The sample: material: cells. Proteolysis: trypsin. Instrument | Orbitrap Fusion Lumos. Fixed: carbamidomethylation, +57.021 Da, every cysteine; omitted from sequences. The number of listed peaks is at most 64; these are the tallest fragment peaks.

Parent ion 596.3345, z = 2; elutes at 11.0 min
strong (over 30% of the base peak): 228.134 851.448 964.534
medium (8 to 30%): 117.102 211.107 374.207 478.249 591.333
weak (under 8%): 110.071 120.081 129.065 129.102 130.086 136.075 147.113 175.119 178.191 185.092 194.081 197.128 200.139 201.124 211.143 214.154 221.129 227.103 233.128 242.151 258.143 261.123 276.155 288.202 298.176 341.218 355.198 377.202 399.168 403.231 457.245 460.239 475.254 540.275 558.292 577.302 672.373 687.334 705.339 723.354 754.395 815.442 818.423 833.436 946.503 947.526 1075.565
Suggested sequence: VQIPYLTTEK [0.99]
Mods: none
Calculated monoisotopic mass: 1190.6547 Da
Share of listed intensity explained: 84%
Order not fixed by the main ion series: V1-Q2
Labelled peaks:
129.102 y1-H2O
130.086 y1-NH3
136.075 immonium Y
147.113 y1
200.139 a2
211.107 b2-NH3
211.143 int IP
214.154 int QI-CO
228.134 b2
233.128 int PY-CO
242.151 int QI
258.143 y2-H2O
261.123 int PY
276.155 y2
341.218 b3
374.207 int IPY
377.202 y3
460.239 y4-H2O
475.254 int PYLT
478.249 y4
591.333 y5
705.339 int PYLTTE
754.395 y6
833.436 y7-H2O
851.448 y7
964.534 y8
1075.565 y9-NH3